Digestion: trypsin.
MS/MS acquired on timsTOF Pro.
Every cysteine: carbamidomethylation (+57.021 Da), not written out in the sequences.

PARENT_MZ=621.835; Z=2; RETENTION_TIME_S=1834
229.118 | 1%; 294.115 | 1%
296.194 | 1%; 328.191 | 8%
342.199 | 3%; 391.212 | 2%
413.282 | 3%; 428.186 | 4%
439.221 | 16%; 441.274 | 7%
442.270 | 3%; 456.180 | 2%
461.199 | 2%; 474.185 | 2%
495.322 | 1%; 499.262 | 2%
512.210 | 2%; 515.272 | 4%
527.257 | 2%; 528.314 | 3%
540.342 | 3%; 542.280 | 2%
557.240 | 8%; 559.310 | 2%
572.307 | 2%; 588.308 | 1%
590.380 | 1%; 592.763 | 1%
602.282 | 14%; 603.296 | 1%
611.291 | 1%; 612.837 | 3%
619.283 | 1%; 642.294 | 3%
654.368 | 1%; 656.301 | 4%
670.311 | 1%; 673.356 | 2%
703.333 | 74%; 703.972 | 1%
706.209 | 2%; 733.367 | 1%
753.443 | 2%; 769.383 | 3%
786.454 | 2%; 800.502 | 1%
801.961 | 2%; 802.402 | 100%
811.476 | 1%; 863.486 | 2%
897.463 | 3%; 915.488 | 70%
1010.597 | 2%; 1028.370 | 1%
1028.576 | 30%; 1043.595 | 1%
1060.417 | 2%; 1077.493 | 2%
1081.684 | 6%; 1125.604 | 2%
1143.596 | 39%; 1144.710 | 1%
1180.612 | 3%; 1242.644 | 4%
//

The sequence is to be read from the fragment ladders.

Precursor: m/z 621.835; charge: 2+; neutral mass: 1241.655 Da.

y ladder, read from the C-terminal end, beginning with water plus a proton (19.018):
y? 439.221: +420.203 = a stretch of undetermined residues
y? 602.282: +163.061 = Y
y? 703.333: +101.051 = T
y? 802.402: +99.069 = V
y? 915.488: +113.086 = L/I
y? 1028.576: +113.088 = L/I
y? 1143.596: +115.020 = D
From the final y ion to the full peptide (MH+): 99.07 = V

b ions read from the N-terminal end; the starting point is a proton (1.007):
b? 328.191: +327.184 = a stretch of undetermined residues
b? 441.274: +113.083 = L/I
b? 540.342: +99.068 = V

Sequence with mass gaps: VDLLVTY{420.203}. Mass does not tell L from I, so L stands for either.

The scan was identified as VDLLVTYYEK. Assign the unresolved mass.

- YEK: calculated 420.201, observed 420.203
Calculated mass 1241.654 Da; observed 1241.655 Da.

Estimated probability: 0.99
Assigned peaks:
- 229.118: internal-DL
- 328.191: b3
- 428.186: internal-TYY
- 439.221: y3
- 441.274: b4
- 456.180: internal-YYE
- 540.342: b5
- 572.307: y9++
- 602.282: y4
- 612.837: precursor-H2O++
- 703.333: y5
- 786.454: b7-H2O
- 802.402: y6
- 915.488: y7
- 1028.576: y8
- 1125.604: y9-H2O
- 1143.596: y9